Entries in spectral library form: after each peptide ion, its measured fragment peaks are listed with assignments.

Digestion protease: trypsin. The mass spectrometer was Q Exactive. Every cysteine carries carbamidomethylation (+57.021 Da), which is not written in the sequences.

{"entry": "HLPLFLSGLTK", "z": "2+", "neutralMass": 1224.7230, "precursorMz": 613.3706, "MZ": [223.155, 110.072, 251.151, 136.076, 975.585, 497.313, 244.129, 178.134, 120.081, 211.144, 358.212, 505.298, 129.102, 147.077, 183.149, 248.160, 765.451, 138.066, 147.113, 130.086, 341.162, 206.129, 700.439, 418.266, 187.107, 237.123, 159.092, 728.435, 618.380, 227.102, 233.165, 440.227, 615.355, 313.164, 884.510, 878.527, 258.146, 277.155, 265.119, 130.050], "h": [999, 596, 591, 404, 290, 254, 217, 212, 177, 154, 148, 125, 123, 101, 91, 88, 87, 78, 77, 68, 66, 64, 64, 58, 58, 57, 49, 49, 35, 32, 31, 31, 29, 25, 24, 24, 23, 23, 23, 23], "ann": ["a2", "H immonium", "b2", "", "y9", "", "", "", "F immonium", "internal LP", "internal PLF", "y5", "y1-H2O", "", "internal LP-CO", "y2", "y7", "", "y1", "y1-NH3", "", "", "", "y4", "", "", "", "", "y6", "", "", "", "", "", "", "y8", "internal LSG", "", "", ""]}
Probability: 0.99

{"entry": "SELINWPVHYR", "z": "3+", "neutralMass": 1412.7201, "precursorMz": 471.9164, "MZ": [127.087, 155.082, 120.081, 787.471, 601.404, 716.433, 671.365, 136.076, 488.321, 175.120, 189.088, 110.072, 129.103, 317.177, 217.083, 126.055, 130.066, 201.124, 199.181, 147.113, 375.236, 273.135, 158.092, 171.076, 226.119, 341.146, 141.102, 130.086, 271.176, 284.125, 173.130, 154.050, 358.210, 971.481, 229.119, 514.298, 338.183, 212.104, 116.071, 420.712], "h": [999, 751, 695, 671, 666, 613, 489, 484, 481, 454, 344, 333, 322, 297, 237, 217, 216, 209, 199, 188, 186, 155, 150, 148, 140, 139, 134, 119, 117, 111, 107, 103, 96, 80, 80, 74, 66, 65, 65, 64], "ann": ["", "", "", "", "", "", "y5", "Y immonium", "", "y1", "a2", "H immonium", "", "", "b2", "", "", "", "", "", "", "", "y1-NH3", "", "", "", "", "", "", "", "", "", "", "y7", "", "", "y2", "", "", "y6-NH3++"]}
Probability: 0.99

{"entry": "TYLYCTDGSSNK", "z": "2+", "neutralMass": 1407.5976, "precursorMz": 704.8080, "MZ": [237.123, 265.119, 136.076, 1031.412, 868.339, 492.241, 708.315, 249.159, 129.102, 445.249, 101.072, 378.205, 181.098, 214.120, 193.098, 244.132, 113.094, 105.592, 348.191, 160.323, 280.862, 302.775], "h": [999, 341, 273, 190, 164, 134, 111, 73, 60, 49, 47, 41, 37, 35, 33, 32, 32, 31, 31, 30, 25, 25], "ann": ["a2", "b2", "Y immonium", "y9", "y8", "y5", "y7", "", "y1-H2O", "", "", "b3", "", "", "", "y2-NH3", "", "", "y3", "", "", ""]}
Probability: 0.99

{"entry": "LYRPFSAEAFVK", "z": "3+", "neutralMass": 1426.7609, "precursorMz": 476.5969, "MZ": [120.081, 136.076, 147.113, 129.103, 130.087, 649.385, 1041.517, 246.182, 851.409, 303.147, 201.088, 922.446, 1314.682, 433.257, 536.301, 1140.574, 249.160, 110.072, 102.056, 1070.515, 320.172, 1069.529, 593.329, 464.287, 217.134, 219.114, 723.411, 191.119, 219.150, 746.397, 112.088, 807.446, 371.167, 736.414, 272.124, 906.446, 173.092, 262.140, 221.129, 393.251], "h": [999, 538, 517, 396, 392, 332, 265, 216, 171, 170, 167, 166, 153, 142, 138, 135, 129, 125, 120, 113, 110, 108, 107, 106, 99, 89, 86, 80, 73, 72, 61, 61, 58, 57, 55, 54, 54, 53, 51, 50], "ann": ["F immonium", "Y immonium", "y1", "y1-H2O", "y1-NH3", "", "", "y2", "", "", "internal AE", "", "y11", "b3", "", "", "a2", "", "E immonium", "", "internal YR", "", "y5", "y4", "b3++", "internal AF", "", "internal AF-CO", "", "b6-H2O", "R-NH3 immonium", "", "", "", "internal AEA", "", "internal AE-CO", "", "", "y3"]}
Probability: 0.99